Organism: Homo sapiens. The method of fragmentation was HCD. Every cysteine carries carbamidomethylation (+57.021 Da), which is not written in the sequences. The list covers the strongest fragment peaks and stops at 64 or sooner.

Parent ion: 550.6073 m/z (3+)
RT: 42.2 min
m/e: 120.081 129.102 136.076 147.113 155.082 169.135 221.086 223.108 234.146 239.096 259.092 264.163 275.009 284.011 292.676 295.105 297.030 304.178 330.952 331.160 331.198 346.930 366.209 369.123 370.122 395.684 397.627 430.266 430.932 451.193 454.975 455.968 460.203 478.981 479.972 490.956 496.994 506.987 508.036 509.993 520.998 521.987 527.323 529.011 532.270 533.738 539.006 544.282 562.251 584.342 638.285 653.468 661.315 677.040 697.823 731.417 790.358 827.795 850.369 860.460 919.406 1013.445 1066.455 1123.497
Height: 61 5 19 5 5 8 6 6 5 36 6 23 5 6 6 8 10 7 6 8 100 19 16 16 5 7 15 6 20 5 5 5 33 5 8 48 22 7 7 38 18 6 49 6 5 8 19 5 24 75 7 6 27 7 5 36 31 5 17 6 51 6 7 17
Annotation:
147.11  y1
234.15  y2
331.20  y3
430.27  y4
527.32  y5
264.16  y5++
584.34  y6
292.68  y6++
731.42  y7
366.21  y7++
860.46  y8
304.18  b2
532.27  b4
661.32  b5
331.16  b5++
790.36  b6
395.68  b6++
919.41  b7
460.20  b7++
1066.46  b8
533.74  b8++
1123.50  b9
562.25  b9++
129.10  y1-H2O
451.19  b7-H2O++
155.08  internal GP
259.09  internal EE
120.08  Imm-F
Matches:
1) FRPMEEEFGPVPSK, 0.99
Molecular formula: C75H112N18O22S
Calculated monoisotopic mass: 1648.7919 Da
Mass error: +4.9 ppm
Share of listed intensity explained: 59%
Bond coverage: 11 of 13
Source protein: Grainyhead-like protein 2 homolog (GRHL2, Q6ISB3)
Position in protein: 515-528
Observed mass: 1648.800 Da
Order not fixed by the main ion series: F1-R2, P3-M4